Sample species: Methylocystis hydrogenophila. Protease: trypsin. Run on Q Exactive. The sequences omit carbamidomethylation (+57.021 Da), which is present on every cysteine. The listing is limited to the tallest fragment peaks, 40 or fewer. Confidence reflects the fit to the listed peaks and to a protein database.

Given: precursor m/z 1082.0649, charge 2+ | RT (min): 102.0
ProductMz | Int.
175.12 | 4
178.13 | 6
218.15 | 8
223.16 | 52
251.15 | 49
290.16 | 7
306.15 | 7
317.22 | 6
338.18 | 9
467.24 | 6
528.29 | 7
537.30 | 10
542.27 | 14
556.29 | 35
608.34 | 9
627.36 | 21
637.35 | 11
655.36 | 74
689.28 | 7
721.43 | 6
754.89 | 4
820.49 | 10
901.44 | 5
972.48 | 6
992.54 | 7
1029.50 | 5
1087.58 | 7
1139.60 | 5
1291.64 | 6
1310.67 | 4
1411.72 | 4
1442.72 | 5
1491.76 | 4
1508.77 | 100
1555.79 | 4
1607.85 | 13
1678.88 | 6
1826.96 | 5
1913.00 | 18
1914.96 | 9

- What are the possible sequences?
  HISFAVPTGNFGDVLAGYVAK [confident, 99%]

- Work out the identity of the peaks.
  218.15: y2; 317.22: y3; 537.30: y5; 608.34: y6; 721.43: y7; 820.49: y8; 992.54: y10; 1139.60: y11; 1310.67: y13; 1411.72: y14; 1508.77: y15; 754.89: y15^2+; 1607.85: y16; 1678.88: y17; 1913.00: y19; 251.15: b2; 338.18: b3; 556.29: b5; 655.36: b6; 1442.72: b14; 1555.79: b15; 1491.76: y15-NH3; 467.24: b4-H2O; 637.35: b6-H2O; 223.16: a2; 528.29: a5; 627.36: a6; 306.15: int SFA

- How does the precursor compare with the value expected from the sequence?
  From the calculated m/z, 1082.0653, an error of -0.4 ppm follows.

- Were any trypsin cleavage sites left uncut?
  Zero missed sites.

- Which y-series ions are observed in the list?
  y2, y3, y5, y6, y7, y8, y10, y11, y13, y14, y15, y16, y17 and y19.